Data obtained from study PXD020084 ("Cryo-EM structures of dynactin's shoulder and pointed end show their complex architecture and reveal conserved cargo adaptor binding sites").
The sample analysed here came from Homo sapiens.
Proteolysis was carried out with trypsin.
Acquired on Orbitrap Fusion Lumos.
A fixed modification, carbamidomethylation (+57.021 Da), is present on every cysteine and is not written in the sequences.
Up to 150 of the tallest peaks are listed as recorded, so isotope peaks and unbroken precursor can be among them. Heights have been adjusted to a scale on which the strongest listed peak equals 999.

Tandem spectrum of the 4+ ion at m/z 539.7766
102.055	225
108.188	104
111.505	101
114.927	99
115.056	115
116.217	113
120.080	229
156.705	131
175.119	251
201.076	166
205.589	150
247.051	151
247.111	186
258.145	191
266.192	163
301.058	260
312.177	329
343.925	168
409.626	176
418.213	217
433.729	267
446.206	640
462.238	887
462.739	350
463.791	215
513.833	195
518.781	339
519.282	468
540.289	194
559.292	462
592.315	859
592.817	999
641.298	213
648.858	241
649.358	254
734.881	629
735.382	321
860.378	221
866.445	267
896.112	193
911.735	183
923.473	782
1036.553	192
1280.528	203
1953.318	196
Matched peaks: 102.055 = imm. E; 120.080 = imm. F; 175.119 = y1+; 247.111 = b2+; 312.177 = y2+; 418.213 = a5+; 433.729 = y7++; 446.206 = b5+; 462.238 = y8++; 462.739 = y8++ iso1; 518.781 = y9++; 559.292 = b6+; 592.315 = y10++; 592.817 = y10++ iso1; 641.298 = y5+; 648.858 = y11++; 649.358 = y11++ iso1; 734.881 = y13++; 735.382 = y13++ iso1; 860.378 = b9+; 866.445 = y7+; 923.473 = y8+; 1036.553 = y9+
Call: VM(+15.99)AGALEGDLFIGPKAEEHR
Match confidence: low, 50%
Could also be: VM(+15.99)AGALEGDIFIGPKAEEHR, low, 50%
Leucine and isoleucine cannot be told apart here.
Neutral mass: 2155.077 Da